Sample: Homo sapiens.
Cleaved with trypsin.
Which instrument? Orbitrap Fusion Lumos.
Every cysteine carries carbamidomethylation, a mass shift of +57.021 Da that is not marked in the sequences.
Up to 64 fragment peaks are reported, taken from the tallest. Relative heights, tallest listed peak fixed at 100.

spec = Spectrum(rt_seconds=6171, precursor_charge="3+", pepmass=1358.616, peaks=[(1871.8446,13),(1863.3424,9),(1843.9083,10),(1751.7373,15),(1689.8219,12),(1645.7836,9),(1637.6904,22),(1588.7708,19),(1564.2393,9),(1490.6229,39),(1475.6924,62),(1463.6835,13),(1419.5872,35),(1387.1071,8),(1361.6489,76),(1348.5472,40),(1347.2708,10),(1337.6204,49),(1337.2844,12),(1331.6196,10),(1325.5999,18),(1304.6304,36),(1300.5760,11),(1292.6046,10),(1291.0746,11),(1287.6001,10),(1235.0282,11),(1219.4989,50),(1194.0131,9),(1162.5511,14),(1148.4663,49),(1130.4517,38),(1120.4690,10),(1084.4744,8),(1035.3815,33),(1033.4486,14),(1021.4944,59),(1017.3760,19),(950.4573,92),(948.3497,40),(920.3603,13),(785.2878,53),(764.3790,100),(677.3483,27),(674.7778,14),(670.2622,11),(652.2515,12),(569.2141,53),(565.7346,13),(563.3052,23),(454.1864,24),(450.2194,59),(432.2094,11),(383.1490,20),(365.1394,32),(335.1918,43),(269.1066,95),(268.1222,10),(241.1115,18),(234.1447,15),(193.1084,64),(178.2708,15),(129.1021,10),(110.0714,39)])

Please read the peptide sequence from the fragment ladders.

Neutral precursor mass: 4072.826 Da, from m/z 1358.616 at charge 3+.

In the y series, reading runs from the C-terminus and begins at water plus a proton (19.018):
y2 234.1447: +215.1269 = a gap that fits K + S (order open)
y3 335.1918: +101.0471 = T
y4 450.2194: +115.0276 = D
y5 563.3052: +113.0858 = L/I
y6 677.3483: +114.0431 = N
y7 764.3790: +87.0307 = S
y8 950.4573: +186.0783 = W
y9 1021.4944: +71.0371 = A
y11 1304.6304: +283.1360 = a gap that fits P + W (order open)
y12 1361.6489: +57.0185 = G
y13 1475.6924: +114.0435 = N
y14 1588.7708: +113.0784 = L/I
y15 1689.8219: +101.0511 = T
Final y -> MH+: 2384.01 = a gap, left open

b ladder, read from the N-terminal end, beginning with a proton (1.007):
b2 269.1066: +268.0993 = a gap that fits H + M (order open)
b3 383.1490: +114.0424 = N
b4 454.1864: +71.0374 = A
b5 569.2141: +115.0277 = D
b6 670.2622: +101.0481 = T
b7 785.2878: +115.0256 = D
b8 948.3497: +163.0619 = Y
b9 1035.3815: +87.0318 = S
b10 1148.4663: +113.0848 = L/I
b11 1219.4989: +71.0326 = A
b12 1348.5472: +129.0483 = E
b13 1419.5872: +71.0400 = A
b14 1490.6229: +71.0357 = A
b15 1637.6904: +147.0675 = F
b16 1751.7373: +114.0469 = N

The complement of y 1689.8219 lies 633.28 from b 1751.7373: a gap, left open

Result: [gap 268.0993]NADTDYSLAEAAFN[gap 633.28]TLNG[gap 283.1360]AWSNLDT[gap 215.1269], incomplete where a mass is shown. Mass does not tell L from I, so L stands for either.

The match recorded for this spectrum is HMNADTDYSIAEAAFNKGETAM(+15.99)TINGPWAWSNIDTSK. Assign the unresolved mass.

Gap 268.0993 -> HM (268.099)
Gap 633.28 -> KGETAM(+15.99) (633.279)
Gap 283.1360 -> PW (283.132)
Gap 215.1269 -> SK (215.127)
Its calculated mass is 4072.821 Da, and the precursor gives 4072.826.

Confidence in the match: very high
Peaks accounted for: 234.1447: y2; 335.1918: y3; 450.2194: y4; 563.3052: y5; 677.3483: y6; 764.3790: y7; 950.4573: y8; 1021.4944: y9; 1304.6304: y11; 1361.6489: y12; 1475.6924: y13; 1588.7708: y14; 1689.8219: y15; 1292.6046: y23++; 1463.6835: y27++; 269.1066: b2; 383.1490: b3; 454.1864: b4; 569.2141: b5; 670.2622: b6; 785.2878: b7; 948.3497: b8; 1035.3815: b9; 1148.4663: b10; 1219.4989: b11; 1348.5472: b12; 674.7778: b12++; 1419.5872: b13; 1490.6229: b14; 1637.6904: b15; 1751.7373: b16; 1033.4486: b19++; 129.1021: y1-H2O; 432.2094: y4-H2O; 1287.6001: y11-NH3; 1843.9083: y17-CH4SO; 365.1394: b3-H2O; 652.2515: b6-H2O; 1017.3760: b9-H2O; 1130.4517: b10-H2O; 565.7346: b10-H2O++; 1235.0282: b23-NH3++; 1291.0746: b24-H2O++; 241.1115: a2; 920.3603: a8; 1120.4690: a10; 1337.2844: p-CH4SO+++; 110.0714: H immonium; 1337.6204: p-CH4SO+++ M+1